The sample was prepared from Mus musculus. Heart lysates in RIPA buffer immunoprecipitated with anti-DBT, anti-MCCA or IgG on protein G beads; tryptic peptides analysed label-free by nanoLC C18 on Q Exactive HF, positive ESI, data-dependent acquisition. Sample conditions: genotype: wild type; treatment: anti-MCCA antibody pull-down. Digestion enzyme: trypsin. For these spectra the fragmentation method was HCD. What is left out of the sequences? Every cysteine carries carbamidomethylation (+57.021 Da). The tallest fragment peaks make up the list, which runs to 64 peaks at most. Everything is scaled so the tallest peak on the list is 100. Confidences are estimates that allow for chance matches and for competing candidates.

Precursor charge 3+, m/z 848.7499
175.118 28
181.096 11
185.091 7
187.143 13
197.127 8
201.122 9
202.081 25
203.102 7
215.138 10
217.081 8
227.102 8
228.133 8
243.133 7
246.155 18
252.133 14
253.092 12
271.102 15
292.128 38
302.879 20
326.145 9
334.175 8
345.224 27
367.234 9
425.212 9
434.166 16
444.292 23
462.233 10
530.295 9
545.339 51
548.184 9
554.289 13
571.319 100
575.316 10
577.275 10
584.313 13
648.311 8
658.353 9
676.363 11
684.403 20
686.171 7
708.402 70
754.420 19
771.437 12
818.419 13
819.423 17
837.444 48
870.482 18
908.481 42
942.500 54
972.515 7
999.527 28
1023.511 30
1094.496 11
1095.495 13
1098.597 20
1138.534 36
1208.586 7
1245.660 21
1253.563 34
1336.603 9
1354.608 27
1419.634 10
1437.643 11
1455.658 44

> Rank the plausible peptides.
GLYQLTINSVTTDDDAEYTVVAR - almost certain

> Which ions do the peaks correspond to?
ion	m/z
y1	175.118
internal TT-H2O	185.091
internal LT-CO	187.143
internal LT-H2O	197.127
internal VT	201.122
internal NS	202.081
internal TT	203.102
internal LT	215.138
internal TD	217.081
internal IN	228.133
y2	246.155
internal YQ	292.128
b3	334.175
y3	345.224
y4	444.292
b4	462.233
y5	545.339
b5	575.316
b6-H2O	658.353
b6	676.363
y6	708.402
b7-H2O	771.437
y7	837.444
y8	908.481
b9-H2O	972.515
y9	1023.511
y10	1138.534
y11	1253.563
y12-H2O	1336.603
y12	1354.608
y13-H2O	1437.643
y13	1455.658